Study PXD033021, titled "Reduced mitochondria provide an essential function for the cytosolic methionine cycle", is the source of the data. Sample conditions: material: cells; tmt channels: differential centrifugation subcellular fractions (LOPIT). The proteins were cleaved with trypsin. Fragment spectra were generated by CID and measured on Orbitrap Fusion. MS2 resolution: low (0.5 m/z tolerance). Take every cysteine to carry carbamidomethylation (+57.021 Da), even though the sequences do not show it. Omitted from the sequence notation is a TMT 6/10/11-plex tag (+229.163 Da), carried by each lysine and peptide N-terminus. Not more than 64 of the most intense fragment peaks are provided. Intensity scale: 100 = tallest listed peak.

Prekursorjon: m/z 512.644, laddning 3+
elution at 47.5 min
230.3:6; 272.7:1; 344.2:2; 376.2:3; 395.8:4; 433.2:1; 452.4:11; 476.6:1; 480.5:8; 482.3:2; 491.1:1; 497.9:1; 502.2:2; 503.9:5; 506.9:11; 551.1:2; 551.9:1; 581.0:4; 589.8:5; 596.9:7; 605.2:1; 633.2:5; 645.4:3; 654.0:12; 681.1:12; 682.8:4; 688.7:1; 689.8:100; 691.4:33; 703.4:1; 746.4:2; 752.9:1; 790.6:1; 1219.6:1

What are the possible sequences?
NCEIGKK
Reliability: 98%

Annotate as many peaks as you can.
452.4: y4++, 506.9: precursor-H2O+++, 596.9: y6++, 633.2: b3, 395.8: y3++, 581.0: b6++, 376.2: y1, 746.4: b4

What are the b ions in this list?
b3, b4 and b6.

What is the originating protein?
dolichyl-diphosphooligosaccharide--protein glycotransferase (PAPYR_2101, A0ABQ8UQT7), residues 1526 to 1532.

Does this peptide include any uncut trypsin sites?
Yes, 1: after K6.